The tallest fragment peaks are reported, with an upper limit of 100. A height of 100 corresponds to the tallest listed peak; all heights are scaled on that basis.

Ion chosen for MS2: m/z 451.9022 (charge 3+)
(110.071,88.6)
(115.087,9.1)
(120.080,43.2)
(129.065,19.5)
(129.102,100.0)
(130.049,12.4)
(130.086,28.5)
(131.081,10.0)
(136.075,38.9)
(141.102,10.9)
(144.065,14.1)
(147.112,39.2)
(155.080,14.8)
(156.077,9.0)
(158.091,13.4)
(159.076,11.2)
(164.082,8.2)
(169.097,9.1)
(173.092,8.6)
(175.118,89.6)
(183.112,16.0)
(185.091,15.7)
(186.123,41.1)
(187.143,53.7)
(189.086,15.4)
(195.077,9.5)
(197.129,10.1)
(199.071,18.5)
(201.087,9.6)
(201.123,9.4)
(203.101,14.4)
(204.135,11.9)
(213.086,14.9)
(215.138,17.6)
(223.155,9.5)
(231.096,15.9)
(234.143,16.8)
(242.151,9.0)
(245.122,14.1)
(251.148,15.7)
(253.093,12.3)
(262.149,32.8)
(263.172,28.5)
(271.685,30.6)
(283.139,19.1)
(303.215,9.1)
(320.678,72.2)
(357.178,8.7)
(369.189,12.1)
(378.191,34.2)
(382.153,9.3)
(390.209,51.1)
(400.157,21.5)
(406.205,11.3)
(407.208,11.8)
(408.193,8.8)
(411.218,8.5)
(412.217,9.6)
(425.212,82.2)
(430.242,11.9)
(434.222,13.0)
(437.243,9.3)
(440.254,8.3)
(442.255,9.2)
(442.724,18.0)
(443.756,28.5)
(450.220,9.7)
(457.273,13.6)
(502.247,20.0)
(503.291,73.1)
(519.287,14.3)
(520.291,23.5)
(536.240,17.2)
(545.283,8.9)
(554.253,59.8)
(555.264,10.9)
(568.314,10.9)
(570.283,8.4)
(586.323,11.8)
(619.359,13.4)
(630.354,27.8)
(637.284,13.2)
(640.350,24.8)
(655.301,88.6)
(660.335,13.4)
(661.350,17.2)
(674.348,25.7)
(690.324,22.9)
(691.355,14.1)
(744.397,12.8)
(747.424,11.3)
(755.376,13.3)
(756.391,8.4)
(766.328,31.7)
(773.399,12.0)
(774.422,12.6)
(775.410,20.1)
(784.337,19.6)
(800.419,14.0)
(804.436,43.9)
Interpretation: KKAEIETEYSR (99%)
Modified residues: none | Elemental formula: C58H96N16O21 | Calculated mass: 1352.6936 Da | Mass error: -6.5 ppm | Bonds covered: 8 of 10 | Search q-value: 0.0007 | Protein: SLIT-ROBO Rho GTPase-activating protein 1 (SRGAP1, Q7Z6B7) | Taxon: Homo sapiens | Observed mass: 1352.685 Da | Order not fixed by the main ion series: A3-E4
Assigned peaks: 175.12 -> y1 +R, 262.15 -> y2 +S, 425.21 -> y3 +Y, 554.25 -> y4 +E, 655.30 -> y5 +T, 784.34 -> y6 +E, 129.10 -> b2++ +KK, 457.27 -> b4 +AE, 158.09 -> y1-NH3, 245.12 -> y2-NH3, 536.24 -> y4-H2O, 637.28 -> y5-H2O, 766.33 -> y6-H2O, 136.08 -> imm(Y)

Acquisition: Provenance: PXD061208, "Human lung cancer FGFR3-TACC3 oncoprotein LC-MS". Species sampled: Homo sapiens. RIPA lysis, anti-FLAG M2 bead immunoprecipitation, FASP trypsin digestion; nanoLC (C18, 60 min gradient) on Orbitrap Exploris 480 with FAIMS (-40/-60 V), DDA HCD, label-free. The sample: strain: A549; material: cell lysate immunoprecipitate; extract: anti-FLAG immunoprecipitation. The proteins had been digested by trypsin. The peptide ions were fragmented by HCD; the mass spectrometer was Orbitrap Exploris 480.